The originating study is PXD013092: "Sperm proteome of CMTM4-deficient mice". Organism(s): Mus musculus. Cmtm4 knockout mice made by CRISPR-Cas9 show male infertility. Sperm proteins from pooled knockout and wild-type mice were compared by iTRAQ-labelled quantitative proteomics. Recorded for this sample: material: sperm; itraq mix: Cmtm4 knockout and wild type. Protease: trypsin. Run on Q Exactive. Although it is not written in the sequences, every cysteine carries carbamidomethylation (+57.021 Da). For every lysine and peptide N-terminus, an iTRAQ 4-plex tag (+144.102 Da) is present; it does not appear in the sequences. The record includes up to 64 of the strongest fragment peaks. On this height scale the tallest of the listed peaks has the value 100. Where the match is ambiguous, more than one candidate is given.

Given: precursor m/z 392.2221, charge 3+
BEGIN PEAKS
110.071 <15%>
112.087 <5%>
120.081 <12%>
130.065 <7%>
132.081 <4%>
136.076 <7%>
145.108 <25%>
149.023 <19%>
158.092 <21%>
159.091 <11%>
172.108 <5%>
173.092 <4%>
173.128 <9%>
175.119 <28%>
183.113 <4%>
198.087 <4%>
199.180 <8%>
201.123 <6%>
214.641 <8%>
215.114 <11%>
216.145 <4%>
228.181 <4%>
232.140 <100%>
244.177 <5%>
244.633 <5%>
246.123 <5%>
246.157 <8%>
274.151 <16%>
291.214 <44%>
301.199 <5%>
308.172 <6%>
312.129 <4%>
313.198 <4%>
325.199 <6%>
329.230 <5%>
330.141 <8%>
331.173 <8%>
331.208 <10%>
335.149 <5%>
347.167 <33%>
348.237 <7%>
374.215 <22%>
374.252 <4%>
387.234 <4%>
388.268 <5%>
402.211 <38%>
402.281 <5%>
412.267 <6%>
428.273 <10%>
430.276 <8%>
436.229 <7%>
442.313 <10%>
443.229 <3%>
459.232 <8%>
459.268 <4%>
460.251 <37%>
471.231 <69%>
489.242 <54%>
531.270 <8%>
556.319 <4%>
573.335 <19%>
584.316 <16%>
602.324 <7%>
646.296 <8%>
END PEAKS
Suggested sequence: EGASILLDGR (99%)
Formula: C47[13C]3H87N14[15N]O17
Calculated mass: 1173.6475 Da
Precursor mass error: -2.6 ppm
Matched intensity: 64%
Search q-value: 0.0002
Source protein: Methylmalonate-semialdehyde/malonate-semialdehyde dehydrogenase [acylating], mitochondrial (Aldh6a1, Q9EQ20)
Neutral mass: 1173.644 Da
Residues the ladder does not order: none
Ions assigned: 112.087 -> imm(R-NH3); 145.108 -> whole tag; 158.092 -> y1-NH3; 173.128 -> int SI-CO; 175.119 -> y1; 183.113 -> int SI-H2O; 201.123 -> int SI; 215.114 -> y2-NH3; 232.140 -> y2; 246.157 -> a1; 274.151 -> b1; 330.141 -> y3-NH3; 331.173 -> b2; 347.167 -> y3; 374.215 -> a3; 402.211 -> b3; 443.229 -> y4-NH3; 460.251 -> y4; 471.231 -> b4-H2O; 489.242 -> b4; 573.335 -> y5; 584.316 -> b5-H2O; 602.324 -> b5